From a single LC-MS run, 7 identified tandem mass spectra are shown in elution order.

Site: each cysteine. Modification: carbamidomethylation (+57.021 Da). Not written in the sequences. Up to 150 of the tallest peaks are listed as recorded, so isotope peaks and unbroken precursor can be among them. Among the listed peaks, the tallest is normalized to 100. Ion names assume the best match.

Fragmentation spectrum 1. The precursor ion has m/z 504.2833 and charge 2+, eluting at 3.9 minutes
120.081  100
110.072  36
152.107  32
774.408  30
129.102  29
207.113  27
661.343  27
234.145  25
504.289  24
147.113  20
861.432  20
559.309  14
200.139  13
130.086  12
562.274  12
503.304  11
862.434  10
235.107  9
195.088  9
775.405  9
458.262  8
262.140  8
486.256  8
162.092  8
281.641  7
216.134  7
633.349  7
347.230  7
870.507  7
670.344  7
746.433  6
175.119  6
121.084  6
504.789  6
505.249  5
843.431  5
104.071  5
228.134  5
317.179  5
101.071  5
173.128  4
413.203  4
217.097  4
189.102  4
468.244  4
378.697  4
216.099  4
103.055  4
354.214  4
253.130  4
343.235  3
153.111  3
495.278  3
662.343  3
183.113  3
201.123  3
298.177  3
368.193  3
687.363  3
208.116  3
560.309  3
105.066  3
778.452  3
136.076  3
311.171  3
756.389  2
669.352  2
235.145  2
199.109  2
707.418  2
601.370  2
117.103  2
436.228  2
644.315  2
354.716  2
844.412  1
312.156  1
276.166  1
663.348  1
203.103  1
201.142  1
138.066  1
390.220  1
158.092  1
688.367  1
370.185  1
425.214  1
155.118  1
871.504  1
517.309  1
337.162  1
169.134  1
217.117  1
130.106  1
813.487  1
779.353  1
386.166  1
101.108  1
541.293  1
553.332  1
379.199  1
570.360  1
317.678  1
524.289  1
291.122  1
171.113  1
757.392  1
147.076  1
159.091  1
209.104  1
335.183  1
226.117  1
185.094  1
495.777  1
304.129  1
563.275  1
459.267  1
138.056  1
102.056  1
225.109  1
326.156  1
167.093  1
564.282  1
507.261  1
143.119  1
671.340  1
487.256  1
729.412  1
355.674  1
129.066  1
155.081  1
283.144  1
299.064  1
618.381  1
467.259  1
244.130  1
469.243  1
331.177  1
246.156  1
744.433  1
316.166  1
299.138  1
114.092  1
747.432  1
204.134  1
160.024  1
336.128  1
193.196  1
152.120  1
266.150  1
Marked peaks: 101.108 = imm K; 110.072 = imm H; 129.102 = y(1)-H2O+; 130.086 = y(1)-NH3+; 130.106 = y(1)-H2O+ isotope; 147.113 = y(1)+; 167.093 = a(2)+; 195.088 = b(2)+; 216.134 = y(2)-H2O+; 217.117 = y(2)-NH3+; 234.145 = y(2)+; 253.130 = b(4)++; 281.641 = b(5)++; 291.122 = b(3)-H2O+; 331.177 = b(6)++; 347.230 = y(3)+; 368.193 = internal-GNK[Crotonyl]; 425.214 = internal-GNK[Crotonyl]G; 467.259 = internal-NK[Crotonyl]GV; 495.278 = prec-H2O++; 495.777 = prec-H2O++ isotope; 504.289 = prec++; 504.789 = prec++ isotope; 562.274 = b(5)+; 563.275 = b(5)+ isotope; 633.349 = a(6)+; 644.315 = b(6)-NH3+; 661.343 = b(6)+; 662.343 = b(6)+ isotope; 663.348 = b(6)+ 2nd isotope; 813.487 = y(7)+; 870.507 = y(8)+; 871.504 = y(8)+ isotope
Plausible peptides:
1) HGNK[Crotonyl]GVISK	very high, 99%
Chemical formula: C44H74N14O13
Monoisotopic mass: 1006.5560 Da
Explained intensity: 34%
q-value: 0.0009
Species: Escherichia coli
Stretches of unproven order: N3-K4

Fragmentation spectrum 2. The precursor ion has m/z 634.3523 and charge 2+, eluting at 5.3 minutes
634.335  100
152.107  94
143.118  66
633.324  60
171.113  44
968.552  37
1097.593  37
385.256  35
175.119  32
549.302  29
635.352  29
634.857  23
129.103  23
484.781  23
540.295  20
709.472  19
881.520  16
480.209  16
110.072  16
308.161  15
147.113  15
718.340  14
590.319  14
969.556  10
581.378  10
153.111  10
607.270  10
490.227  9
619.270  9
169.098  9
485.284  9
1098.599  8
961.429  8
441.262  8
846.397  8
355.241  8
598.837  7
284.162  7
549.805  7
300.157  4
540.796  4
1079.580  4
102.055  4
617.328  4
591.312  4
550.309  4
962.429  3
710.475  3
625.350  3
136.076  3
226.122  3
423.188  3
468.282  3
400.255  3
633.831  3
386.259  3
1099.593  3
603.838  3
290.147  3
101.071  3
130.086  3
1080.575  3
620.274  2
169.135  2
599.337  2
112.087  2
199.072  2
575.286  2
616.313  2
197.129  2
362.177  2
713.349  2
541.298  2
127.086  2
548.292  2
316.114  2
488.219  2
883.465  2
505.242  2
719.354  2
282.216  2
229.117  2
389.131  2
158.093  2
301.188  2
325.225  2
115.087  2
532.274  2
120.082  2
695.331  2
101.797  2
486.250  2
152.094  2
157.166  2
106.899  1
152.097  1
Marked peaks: 102.055 = imm E; 112.087 = imm R-NH3; 143.118 = a(2)+; 158.093 = y(1)-NH3+; 171.113 = b(2)+; 175.119 = y(1)+; 229.117 = internal-VE; 300.157 = b(3)+; 325.225 = internal-KK[Crotonyl]; 355.241 = y(5)++; 385.256 = y(3)+; 386.259 = y(3)+ isotope; 389.131 = internal-ESGD; 441.262 = y(7)++; 484.781 = y(8)++; 485.284 = y(8)++ isotope; 540.295 = y(9)-H2O++; 540.796 = y(9)-H2O++ isotope; 541.298 = y(9)-H2O++ 2nd isotope; 549.302 = y(9)++; 549.805 = y(9)++ isotope; 550.309 = y(9)++ 2nd isotope; 581.378 = y(4)+; 590.319 = y(10)-NH3++; 598.837 = y(10)++; 599.337 = y(10)++ isotope; 625.350 = prec-H2O++; 709.472 = y(5)+; 710.475 = y(5)+ isotope; 881.520 = y(7)+; 968.552 = y(8)+; 969.556 = y(8)+ isotope; 1079.580 = y(9)-H2O+; 1080.575 = y(9)-H2O+ isotope; 1097.593 = y(9)+; 1098.599 = y(9)+ isotope; 1099.593 = y(9)+ 2nd isotope
Plausible peptides:
1) AVESGDKK[Crotonyl]PLR	very high, 98%
Chemical formula: C55H94N16O18
Monoisotopic mass: 1266.6932 Da
Explained intensity: 46%
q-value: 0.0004
Species: Escherichia coli
Stretches of unproven order: G5-D6, P9-L10

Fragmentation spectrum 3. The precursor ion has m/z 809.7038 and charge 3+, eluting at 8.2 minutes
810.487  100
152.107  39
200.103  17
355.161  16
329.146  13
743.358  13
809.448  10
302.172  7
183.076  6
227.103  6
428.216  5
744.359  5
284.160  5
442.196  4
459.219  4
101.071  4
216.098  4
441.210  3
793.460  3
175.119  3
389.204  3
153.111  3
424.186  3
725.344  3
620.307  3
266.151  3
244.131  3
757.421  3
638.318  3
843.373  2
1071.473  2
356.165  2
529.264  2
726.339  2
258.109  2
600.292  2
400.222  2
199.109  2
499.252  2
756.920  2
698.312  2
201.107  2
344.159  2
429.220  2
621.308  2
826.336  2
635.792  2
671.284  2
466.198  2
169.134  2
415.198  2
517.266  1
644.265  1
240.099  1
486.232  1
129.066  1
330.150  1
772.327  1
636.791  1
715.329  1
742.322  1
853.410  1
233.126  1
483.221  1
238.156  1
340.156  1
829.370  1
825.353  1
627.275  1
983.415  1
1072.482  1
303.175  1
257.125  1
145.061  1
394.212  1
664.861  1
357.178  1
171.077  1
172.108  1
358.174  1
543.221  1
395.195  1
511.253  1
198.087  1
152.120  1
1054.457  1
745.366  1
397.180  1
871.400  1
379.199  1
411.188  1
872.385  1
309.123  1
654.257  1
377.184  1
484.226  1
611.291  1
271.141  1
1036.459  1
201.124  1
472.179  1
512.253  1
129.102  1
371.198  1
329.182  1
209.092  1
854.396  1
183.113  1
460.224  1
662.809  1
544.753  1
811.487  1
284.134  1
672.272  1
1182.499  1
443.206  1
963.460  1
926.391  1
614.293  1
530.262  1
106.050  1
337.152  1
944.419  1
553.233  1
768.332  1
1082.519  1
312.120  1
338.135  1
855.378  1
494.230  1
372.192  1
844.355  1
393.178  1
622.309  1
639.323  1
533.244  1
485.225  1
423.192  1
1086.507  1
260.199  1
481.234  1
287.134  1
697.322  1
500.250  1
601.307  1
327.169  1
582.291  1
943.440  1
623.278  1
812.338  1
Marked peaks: 101.071 = imm Q; 106.050 = y(1)+; 172.108 = a(2)+; 183.076 = b(2)-NH3+; 198.087 = internal-ASG-H2O; 200.103 = b(2)+; 201.107 = b(2)+ isotope; 216.098 = internal-ASG; 257.125 = internal-GAQ; 271.141 = internal-QAA; 284.160 = y(2)-H2O+; 287.134 = internal-AASG; 302.172 = y(2)+; 303.175 = y(2)+ isotope; 312.120 = b(3)-NH3+; 329.146 = b(3)+; 330.150 = b(3)+ isotope; 337.152 = internal-QPE-H2O; 344.159 = internal-SGAQ; 355.161 = internal-QPE; 356.165 = internal-QPE isotope; 357.178 = internal-QEV; 358.174 = internal-QAAS; 371.198 = y(3)-H2O+; 389.204 = y(3)+; 400.222 = a(4)+; 411.188 = b(4)-NH3+; 428.216 = b(4)+; 429.220 = b(4)+ isotope; 442.196 = internal-PEQS; 472.179 = internal-DNNQ; 483.221 = internal-QPEQ; 499.252 = y(4)-H2O+; 511.253 = b(5)-H2O+; 517.266 = y(4)+; 529.264 = b(5)+; 530.262 = b(5)+ isotope; 582.291 = b(6)-H2O+; 638.318 = internal-PEQSK[Crotonyl]; 639.323 = internal-PEQSK[Crotonyl] isotope; 697.322 = b(7)-H2O+; 715.329 = b(7)+; 725.344 = y(6)-H2O+; 743.358 = y(6)+; 744.359 = y(6)+ isotope; 745.366 = y(6)+ 2nd isotope; 812.338 = b(8)-NH3+; 829.370 = b(8)+; 853.410 = y(7)-H2O+; 854.396 = y(7)-NH3+; 926.391 = b(9)-NH3+; 1054.457 = b(10)-NH3+; 1071.473 = b(10)+; 1072.482 = b(10)+ isotope; 1086.507 = y(10)+; 1182.499 = b(11)-NH3+
Plausible peptides:
1) AQEVTADNNQQAASGAQPEQSK[Crotonyl]S	very high, 99%
Chemical formula: C97H155N31O42
Monoisotopic mass: 2426.0946 Da
Explained intensity: 36%
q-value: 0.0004
Species: Escherichia coli
Stretches of unproven order: A1-Q2, A6-D7, N9-Q10, Q11-A13, S14-Q17, P18-E19

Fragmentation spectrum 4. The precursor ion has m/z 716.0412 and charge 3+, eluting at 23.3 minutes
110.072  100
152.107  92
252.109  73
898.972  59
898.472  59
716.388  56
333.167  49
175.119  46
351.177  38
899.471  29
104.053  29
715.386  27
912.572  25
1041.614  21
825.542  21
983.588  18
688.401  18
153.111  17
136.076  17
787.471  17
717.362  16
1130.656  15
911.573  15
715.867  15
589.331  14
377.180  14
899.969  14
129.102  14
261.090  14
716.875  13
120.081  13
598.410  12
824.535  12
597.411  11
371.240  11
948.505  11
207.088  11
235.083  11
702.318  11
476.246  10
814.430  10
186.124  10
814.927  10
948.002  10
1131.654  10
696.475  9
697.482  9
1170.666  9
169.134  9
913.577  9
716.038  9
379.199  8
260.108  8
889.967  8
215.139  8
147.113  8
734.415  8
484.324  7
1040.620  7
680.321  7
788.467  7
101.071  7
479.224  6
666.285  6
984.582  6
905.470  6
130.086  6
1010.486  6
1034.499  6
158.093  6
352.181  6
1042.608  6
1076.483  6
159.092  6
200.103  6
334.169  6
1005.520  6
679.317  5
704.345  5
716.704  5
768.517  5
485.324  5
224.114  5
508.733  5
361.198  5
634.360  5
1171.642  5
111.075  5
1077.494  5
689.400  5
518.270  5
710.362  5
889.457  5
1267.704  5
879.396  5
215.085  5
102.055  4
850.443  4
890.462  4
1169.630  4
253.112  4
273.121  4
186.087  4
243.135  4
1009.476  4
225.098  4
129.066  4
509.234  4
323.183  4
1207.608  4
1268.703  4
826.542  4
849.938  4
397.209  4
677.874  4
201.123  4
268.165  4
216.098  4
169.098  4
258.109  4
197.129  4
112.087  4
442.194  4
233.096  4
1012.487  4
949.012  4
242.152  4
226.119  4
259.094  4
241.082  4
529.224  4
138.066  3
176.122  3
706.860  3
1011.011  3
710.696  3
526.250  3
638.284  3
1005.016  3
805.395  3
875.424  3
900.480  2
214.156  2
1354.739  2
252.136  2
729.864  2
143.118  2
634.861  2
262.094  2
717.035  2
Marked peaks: 101.071 = internal-AG-CO; 102.055 = imm E; 110.072 = imm H; 111.075 = imm H isotope; 112.087 = imm R-NH3; 120.081 = imm F; 129.066 = internal-AG; 158.093 = y(1)-NH3+; 169.098 = internal-PA; 169.134 = internal-VP-CO; 175.119 = y(1)+; 176.122 = y(1)+ isotope; 197.129 = internal-VP; 207.088 = internal-SH-H2O; 216.098 = internal-AGS; 224.114 = a(2)+; 225.098 = internal-SH; 226.119 = internal-PAG; 235.083 = b(2)-NH3+; 252.109 = b(2)+; 253.112 = b(2)+ isotope; 268.165 = internal-VPA; 273.121 = y(2)-NH3+; 323.183 = a(3)+; 333.167 = b(3)-H2O+; 334.169 = b(3)-H2O+ isotope; 351.177 = b(3)+; 352.181 = b(3)+ isotope; 377.180 = y(3)+; 442.194 = internal-PAGSE; 476.246 = y(4)+; 508.733 = b(10)++; 509.234 = b(10)++ isotope; 529.224 = internal-PAGSES; 589.331 = y(5)+; 634.360 = y(10)++; 634.861 = y(10)++ isotope; 677.874 = y(11)++; 680.321 = b(12)++; 688.401 = y(6)+; 689.400 = y(6)+ isotope; 710.362 = prec-NH3+++; 710.696 = prec-NH3+++ isotope; 716.038 = prec+++; 729.864 = b(13)++; 787.471 = y(7)+; 814.430 = y(14)++; 814.927 = y(14)++ isotope; 849.938 = y(15)++; 850.443 = y(15)++ isotope; 879.396 = b(9)+; 889.457 = y(16)-H2O++; 889.967 = y(16)-NH3++; 890.462 = y(16)-NH3++ isotope; 898.472 = y(16)++; 898.972 = y(16)++ isotope; 899.471 = y(16)++ 2nd isotope; 899.969 = y(16)++ 3rd isotope; 948.002 = y(17)++; 948.505 = y(17)++ isotope; 949.012 = y(17)++ 2nd isotope; 983.588 = y(8)+; 1005.016 = y(18)++; 1005.520 = y(18)++ isotope; 1130.656 = y(9)+; 1131.654 = y(9)+ isotope; 1267.704 = y(10)+; 1268.703 = y(10)+ isotope; 1354.739 = y(11)+
Plausible peptides:
1) HNVPAGSESHFK[Crotonyl]VVLVSDR	very high, 99%
Chemical formula: C95H148N28O29
Monoisotopic mass: 2145.0967 Da
Explained intensity: 53%
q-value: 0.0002
Species: Escherichia coli
Stretches of unproven order: G6-E8, S17-D18

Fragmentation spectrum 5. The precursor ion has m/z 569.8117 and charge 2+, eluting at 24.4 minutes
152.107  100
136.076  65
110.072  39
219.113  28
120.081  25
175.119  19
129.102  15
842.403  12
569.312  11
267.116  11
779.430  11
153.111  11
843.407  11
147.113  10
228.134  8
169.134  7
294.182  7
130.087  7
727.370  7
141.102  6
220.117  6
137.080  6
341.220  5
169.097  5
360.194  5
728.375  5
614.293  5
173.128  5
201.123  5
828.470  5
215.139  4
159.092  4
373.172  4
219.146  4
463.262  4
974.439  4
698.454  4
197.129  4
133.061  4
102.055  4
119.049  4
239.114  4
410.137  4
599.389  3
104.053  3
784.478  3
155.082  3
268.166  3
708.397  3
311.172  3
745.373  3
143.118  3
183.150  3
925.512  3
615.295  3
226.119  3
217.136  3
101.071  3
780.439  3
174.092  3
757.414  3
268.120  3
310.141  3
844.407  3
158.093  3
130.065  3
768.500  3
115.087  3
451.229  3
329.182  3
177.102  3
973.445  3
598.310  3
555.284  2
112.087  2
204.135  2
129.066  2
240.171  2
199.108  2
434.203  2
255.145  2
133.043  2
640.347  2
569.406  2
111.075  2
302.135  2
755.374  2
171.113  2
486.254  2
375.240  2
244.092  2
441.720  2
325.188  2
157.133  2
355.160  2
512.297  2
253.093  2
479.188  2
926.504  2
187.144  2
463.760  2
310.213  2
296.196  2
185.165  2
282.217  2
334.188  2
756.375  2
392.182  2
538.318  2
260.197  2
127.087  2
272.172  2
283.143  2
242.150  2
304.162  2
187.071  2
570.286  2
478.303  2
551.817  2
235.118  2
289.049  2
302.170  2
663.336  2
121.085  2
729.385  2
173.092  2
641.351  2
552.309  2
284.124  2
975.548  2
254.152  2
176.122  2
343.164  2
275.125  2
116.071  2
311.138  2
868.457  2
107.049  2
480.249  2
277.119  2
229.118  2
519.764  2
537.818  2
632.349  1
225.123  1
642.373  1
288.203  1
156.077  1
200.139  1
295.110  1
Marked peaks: 102.055 = imm E; 120.081 = imm F; 121.085 = imm F isotope; 129.102 = y(1)-H2O+; 130.087 = y(1)-NH3+; 136.076 = imm Y; 137.080 = imm Y isotope; 147.113 = y(1)+; 284.124 = internal-ATE-H2O; 294.182 = y(2)+; 302.135 = internal-ATE; 343.164 = b(2)-NH3+; 360.194 = b(2)+; 373.172 = internal-ATEA; 478.303 = y(4)+; 708.397 = y(6)+; 779.430 = y(7)+; 780.439 = y(7)+ isotope; 975.548 = y(8)+
Plausible peptides:
1) YK[Crotonyl]ATEALFK	very high, 98%
Chemical formula: C55H83N11O15
Monoisotopic mass: 1137.6070 Da
Explained intensity: 24%
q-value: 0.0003
Species: Escherichia coli
Stretches of unproven order: T4-E5, A6-L7

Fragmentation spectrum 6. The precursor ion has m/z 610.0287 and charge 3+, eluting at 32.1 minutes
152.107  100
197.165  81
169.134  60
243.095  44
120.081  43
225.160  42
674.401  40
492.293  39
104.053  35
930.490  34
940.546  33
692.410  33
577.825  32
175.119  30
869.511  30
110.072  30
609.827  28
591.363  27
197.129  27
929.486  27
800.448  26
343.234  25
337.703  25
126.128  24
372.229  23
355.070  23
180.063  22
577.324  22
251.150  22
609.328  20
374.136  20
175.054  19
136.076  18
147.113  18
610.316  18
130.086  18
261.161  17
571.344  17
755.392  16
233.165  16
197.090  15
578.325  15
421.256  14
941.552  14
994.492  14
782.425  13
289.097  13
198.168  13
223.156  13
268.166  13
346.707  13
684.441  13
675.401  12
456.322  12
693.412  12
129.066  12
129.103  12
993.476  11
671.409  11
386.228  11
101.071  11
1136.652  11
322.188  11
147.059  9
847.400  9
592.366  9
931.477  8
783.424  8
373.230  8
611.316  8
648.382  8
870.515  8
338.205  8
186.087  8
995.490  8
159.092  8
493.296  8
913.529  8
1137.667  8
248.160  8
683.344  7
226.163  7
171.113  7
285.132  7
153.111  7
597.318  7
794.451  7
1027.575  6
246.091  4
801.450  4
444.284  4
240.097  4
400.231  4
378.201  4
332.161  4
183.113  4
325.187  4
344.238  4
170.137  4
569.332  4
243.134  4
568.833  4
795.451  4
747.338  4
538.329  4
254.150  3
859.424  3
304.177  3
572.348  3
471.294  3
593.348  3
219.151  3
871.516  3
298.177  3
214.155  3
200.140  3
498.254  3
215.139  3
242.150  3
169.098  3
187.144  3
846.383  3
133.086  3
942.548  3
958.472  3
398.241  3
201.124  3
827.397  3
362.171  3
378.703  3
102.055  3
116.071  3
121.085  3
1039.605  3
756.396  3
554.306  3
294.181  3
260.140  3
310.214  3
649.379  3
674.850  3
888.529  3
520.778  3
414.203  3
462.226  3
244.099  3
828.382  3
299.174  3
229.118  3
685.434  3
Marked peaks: 101.071 = imm Q; 110.072 = imm H; 129.103 = y(1)-H2O+; 130.086 = y(1)-NH3+; 147.113 = y(1)+; 223.156 = a(2)+; 242.150 = internal-AVA; 251.150 = b(2)+; 268.166 = internal-PVA; 298.177 = internal-VTP; 304.177 = b(3)-H2O+; 322.188 = b(3)+; 325.187 = internal-PVAG; 337.703 = b(7)-H2O++; 338.205 = b(7)-H2O++ isotope; 343.234 = y(2)+; 344.238 = y(2)+ isotope; 346.707 = b(7)++; 386.228 = b(8)-H2O++; 421.256 = b(4)+; 456.322 = y(3)+; 492.293 = b(5)+; 493.296 = b(5)+ isotope; 568.833 = y(10)++; 569.332 = y(10)++ isotope; 571.344 = y(4)+; 572.348 = y(4)+ isotope; 591.363 = b(6)+; 592.366 = b(6)+ isotope; 674.401 = b(7)-H2O+; 675.401 = b(7)-H2O+ isotope; 692.410 = b(7)+; 693.412 = b(7)+ isotope; 869.511 = y(7)+; 870.515 = y(7)+ isotope; 871.516 = y(7)+ 2nd isotope; 888.529 = b(9)+; 940.546 = y(8)+; 941.552 = y(8)+ isotope; 942.548 = y(8)+ 2nd isotope; 1039.605 = y(9)+
Plausible peptides:
1) HLAVAVTPVAGQLDLK[Crotonyl]K	very high, 99%
Chemical formula: C84H142N22O23
Monoisotopic mass: 1827.0618 Da
Explained intensity: 30%
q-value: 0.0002
Species: Escherichia coli
Stretches of unproven order: H1-L2, G11-L13

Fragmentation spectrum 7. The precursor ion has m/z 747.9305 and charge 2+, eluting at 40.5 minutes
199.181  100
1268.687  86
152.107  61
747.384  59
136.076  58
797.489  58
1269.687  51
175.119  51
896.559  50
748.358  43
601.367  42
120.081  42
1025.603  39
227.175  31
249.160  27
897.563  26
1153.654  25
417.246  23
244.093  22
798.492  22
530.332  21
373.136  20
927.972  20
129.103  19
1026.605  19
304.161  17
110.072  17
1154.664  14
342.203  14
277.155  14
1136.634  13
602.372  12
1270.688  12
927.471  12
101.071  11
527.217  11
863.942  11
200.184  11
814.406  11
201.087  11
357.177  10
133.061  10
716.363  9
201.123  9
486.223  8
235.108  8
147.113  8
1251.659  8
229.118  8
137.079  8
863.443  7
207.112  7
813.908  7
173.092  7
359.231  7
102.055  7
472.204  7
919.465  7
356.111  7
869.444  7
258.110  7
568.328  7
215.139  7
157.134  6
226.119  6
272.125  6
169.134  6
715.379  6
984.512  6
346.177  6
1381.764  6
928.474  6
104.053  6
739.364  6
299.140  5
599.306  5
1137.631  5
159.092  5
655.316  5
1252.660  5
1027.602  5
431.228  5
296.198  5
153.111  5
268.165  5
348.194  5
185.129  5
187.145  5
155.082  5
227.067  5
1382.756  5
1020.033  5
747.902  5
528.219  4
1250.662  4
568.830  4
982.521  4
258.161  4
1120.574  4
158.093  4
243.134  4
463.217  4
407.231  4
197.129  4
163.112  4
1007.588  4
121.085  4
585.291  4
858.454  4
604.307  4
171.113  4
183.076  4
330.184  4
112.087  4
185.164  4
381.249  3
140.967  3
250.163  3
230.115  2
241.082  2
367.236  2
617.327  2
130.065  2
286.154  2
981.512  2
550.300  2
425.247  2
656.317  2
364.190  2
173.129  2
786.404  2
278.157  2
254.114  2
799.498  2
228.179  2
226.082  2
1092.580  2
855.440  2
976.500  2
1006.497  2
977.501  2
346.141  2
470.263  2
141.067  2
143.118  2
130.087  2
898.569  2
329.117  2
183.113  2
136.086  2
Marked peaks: 101.071 = imm Q; 102.055 = imm E; 112.087 = imm R-NH3; 157.134 = internal-AL-CO; 158.093 = y(1)-NH3+; 175.119 = y(1)+; 185.129 = internal-AL; 199.181 = a(2)+; 200.184 = a(2)+ isotope; 201.123 = internal-ID-CO; 215.139 = internal-IE-CO; 227.175 = b(2)+; 228.179 = b(2)+ isotope; 229.118 = internal-ID; 230.115 = internal-QE-CO; 243.134 = internal-IE; 244.093 = internal-DQ; 258.110 = internal-QE; 268.165 = internal-K[Crotonyl]A; 286.154 = y(2)-H2O+; 296.198 = internal-VK[Crotonyl]; 304.161 = y(2)+; 342.203 = b(3)+; 357.177 = internal-IDQ; 367.236 = internal-VK[Crotonyl]A; 373.136 = internal-DQE; 381.249 = internal-K[Crotonyl]AL; 417.246 = y(3)+; 470.263 = b(4)+; 472.204 = internal-DQEV; 486.223 = internal-IDQE; 530.332 = y(4)+; 568.328 = y(9)-H2O++; 568.830 = y(9)-H2O++ isotope; 599.306 = b(5)+; 601.367 = y(5)+; 602.372 = y(5)+ isotope; 797.489 = y(6)+; 798.492 = y(6)+ isotope; 799.498 = y(6)+ 2nd isotope; 896.559 = y(7)+; 897.563 = y(7)+ isotope; 898.569 = y(7)+ 2nd isotope; 1007.588 = y(8)-H2O+; 1025.603 = y(8)+; 1026.605 = y(8)+ isotope; 1027.602 = y(8)+ 2nd isotope; 1136.634 = y(9)-NH3+; 1137.631 = y(9)-NH3+ isotope; 1153.654 = y(9)+; 1154.664 = y(9)+ isotope; 1251.659 = y(10)-NH3+; 1252.660 = y(10)-NH3+ isotope; 1268.687 = y(10)+; 1269.687 = y(10)+ isotope; 1270.688 = y(10)+ 2nd isotope; 1381.764 = y(11)+; 1382.756 = y(11)+ isotope
Plausible peptides:
1) IIDQEVK[Crotonyl]ALIER	very high, 99%
Chemical formula: C67H115N17O21
Monoisotopic mass: 1493.8453 Da
Explained intensity: 56%
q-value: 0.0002
Species: Escherichia coli
Stretches of unproven order: none

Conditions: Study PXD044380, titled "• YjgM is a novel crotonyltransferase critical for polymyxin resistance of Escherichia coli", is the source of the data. Sample from Escherichia coli. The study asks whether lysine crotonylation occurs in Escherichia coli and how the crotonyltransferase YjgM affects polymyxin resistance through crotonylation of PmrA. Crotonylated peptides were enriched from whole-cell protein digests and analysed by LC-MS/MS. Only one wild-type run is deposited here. The sample: material: whole-cell protein; genotype: wild type; extract: crotonyl-lysine peptide enrichment. Digestion enzyme: trypsin. Fragmentation was carried out by HCD, with Q Exactive as the instrument.